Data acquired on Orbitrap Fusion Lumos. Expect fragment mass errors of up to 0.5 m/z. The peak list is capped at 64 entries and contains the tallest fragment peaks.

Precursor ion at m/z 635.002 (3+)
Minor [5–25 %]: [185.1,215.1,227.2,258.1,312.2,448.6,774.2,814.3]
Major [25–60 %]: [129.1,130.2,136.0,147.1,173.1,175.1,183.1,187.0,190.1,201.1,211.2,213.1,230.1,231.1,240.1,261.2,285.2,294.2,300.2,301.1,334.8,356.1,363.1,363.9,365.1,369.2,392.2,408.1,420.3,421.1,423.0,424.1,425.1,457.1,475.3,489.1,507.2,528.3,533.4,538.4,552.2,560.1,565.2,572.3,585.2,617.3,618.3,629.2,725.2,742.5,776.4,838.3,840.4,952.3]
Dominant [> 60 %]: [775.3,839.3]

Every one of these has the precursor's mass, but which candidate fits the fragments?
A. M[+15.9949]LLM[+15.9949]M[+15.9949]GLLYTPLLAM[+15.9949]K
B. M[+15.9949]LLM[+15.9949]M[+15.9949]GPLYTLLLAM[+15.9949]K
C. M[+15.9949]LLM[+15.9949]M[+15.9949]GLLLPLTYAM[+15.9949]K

M[+15.9949]LLM[+15.9949]M[+15.9949]GLLLPLTYAM[+15.9949]K, candidate C.

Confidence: very high
Matched peaks: 129.1 y1-H2O, 136.0 immonium Y, 147.1 y1, 261.2 b2, 294.2 y2, 356.1 b3-H2O, 365.1 y3, 528.3 y4, 533.4 y9 2+, 572.3 b10-H2O 2+, 725.2 b6, 742.5 y6, 838.3 b7, 839.3 y7, 840.4 y7 isotope, 952.3 y8